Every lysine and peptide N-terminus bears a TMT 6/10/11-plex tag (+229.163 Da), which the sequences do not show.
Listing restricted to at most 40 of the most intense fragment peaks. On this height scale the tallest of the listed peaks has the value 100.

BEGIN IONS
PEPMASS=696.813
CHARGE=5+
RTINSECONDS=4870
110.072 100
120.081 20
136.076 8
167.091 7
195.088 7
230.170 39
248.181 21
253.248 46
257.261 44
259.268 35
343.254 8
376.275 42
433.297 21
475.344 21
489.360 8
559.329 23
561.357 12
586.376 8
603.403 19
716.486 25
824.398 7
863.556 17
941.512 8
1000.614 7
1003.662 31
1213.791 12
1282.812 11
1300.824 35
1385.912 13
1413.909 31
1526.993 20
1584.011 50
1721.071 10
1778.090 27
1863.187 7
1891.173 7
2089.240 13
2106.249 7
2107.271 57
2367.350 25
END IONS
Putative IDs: {"ITTTKPLSLLGHGITDMEIHFLQVK": 0.99}
Formula: C151[13C]12H270N35[15N]3O42S
Theoretical neutral mass: 3479.0194 Da
Share of listed intensity explained: 67%
Bond coverage: 17 of 24
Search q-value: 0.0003
From protein: Chalcone-flavonone isomerase family protein (KIW84_052157, A0A9D5AEJ6)
Protein positions: 32-56
Observed mass: 3479.029 Da
Peak identities: 110.072 imm. H, 120.081 imm. F, 167.091 int. GH-CO, 195.088 int. GH, 230.170 cleaved tag, 343.254 b1, 376.275 y1, 475.344 y2, 586.376 y3-NH3, 603.403 y3, 716.486 y4, 863.556 y5, 1000.614 y6, 1003.662 b5, 1213.791 b7, 1282.812 b8-H2O, 1300.824 b8, 1385.912 a9, 1413.909 b9, 1526.993 b10, 1584.011 b11, 1721.071 b12, 1778.090 b13, 1863.187 a14, 1891.173 b14, 2089.240 b16-H2O, 2367.350 b18

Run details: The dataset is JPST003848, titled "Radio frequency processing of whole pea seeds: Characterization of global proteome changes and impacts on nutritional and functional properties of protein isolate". Sample origin: Lathyrus oleraceus subsp. oleraceus. Conditions of this sample: material: seed protein isolate. The sample was digested using trypsin. MS instrument: Q Exactive.